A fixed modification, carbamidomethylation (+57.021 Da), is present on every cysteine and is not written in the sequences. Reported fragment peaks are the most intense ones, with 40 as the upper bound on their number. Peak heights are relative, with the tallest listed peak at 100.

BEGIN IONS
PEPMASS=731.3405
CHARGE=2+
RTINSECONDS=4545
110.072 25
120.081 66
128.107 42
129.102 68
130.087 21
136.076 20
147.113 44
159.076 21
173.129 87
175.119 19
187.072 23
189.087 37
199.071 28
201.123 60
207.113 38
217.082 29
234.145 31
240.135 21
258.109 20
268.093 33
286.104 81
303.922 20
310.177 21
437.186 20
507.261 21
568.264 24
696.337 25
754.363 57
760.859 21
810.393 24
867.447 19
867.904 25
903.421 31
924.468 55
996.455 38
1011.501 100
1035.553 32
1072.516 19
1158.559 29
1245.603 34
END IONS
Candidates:
  DTSFSGLSVEEYK (prob. 0.99)
Mods: none
Calculated monoisotopic mass: 1460.6671 Da
Precursor mass error: -0.4 ppm
Source protein: Ubiquinol-cytochrome c reductase complex assembly factor 2 (Uqcc2, Q9CQY6)
Protein's organism: Mus musculus
What each peak is:
120.08 → imm F
129.10 → y1-H2O
130.09 → y1-NH3
136.08 → imm Y
147.11 → y1
173.13 → internal LS-CO
189.09 → a2
199.07 → b2-H2O
201.12 → internal LS
217.08 → b2
286.10 → b3-H2O
310.18 → y2
568.26 → y4
754.36 → y6
867.45 → y7
924.47 → y8
1011.50 → y9
1245.60 → y11

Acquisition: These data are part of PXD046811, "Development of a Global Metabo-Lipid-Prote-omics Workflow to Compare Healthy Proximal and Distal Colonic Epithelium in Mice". Source organism: Mus musculus. Cleavage enzyme: trypsin. Acquired on Q Exactive HF-X with HCD.